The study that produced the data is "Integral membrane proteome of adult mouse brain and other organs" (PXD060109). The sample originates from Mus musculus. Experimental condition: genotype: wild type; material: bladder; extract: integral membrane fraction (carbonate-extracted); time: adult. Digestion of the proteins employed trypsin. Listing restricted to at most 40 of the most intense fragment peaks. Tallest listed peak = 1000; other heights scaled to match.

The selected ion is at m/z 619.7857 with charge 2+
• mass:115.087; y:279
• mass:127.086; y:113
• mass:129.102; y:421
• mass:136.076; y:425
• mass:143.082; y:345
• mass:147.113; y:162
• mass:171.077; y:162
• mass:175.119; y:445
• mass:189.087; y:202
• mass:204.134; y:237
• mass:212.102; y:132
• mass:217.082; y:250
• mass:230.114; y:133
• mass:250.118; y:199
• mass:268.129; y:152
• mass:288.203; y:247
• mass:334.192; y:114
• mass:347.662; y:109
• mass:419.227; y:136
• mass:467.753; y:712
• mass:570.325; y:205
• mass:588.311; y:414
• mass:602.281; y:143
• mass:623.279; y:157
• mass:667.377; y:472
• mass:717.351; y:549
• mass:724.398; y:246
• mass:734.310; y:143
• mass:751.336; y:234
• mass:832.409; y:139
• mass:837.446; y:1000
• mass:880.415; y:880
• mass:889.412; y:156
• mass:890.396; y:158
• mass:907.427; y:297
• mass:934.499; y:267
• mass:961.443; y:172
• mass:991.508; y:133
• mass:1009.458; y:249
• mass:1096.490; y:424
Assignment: AASEYENE[Carbamidomethyl]IR [medium, 70%]
Annotation:
a2: 115.087
immonium Y: 136.076
b2: 143.082
y1: 175.119
b3-18: 212.102
b3: 230.114
y2: 288.203
y4: 588.311
y5: 717.351
y6: 880.415
y7: 1009.458
y8: 1096.490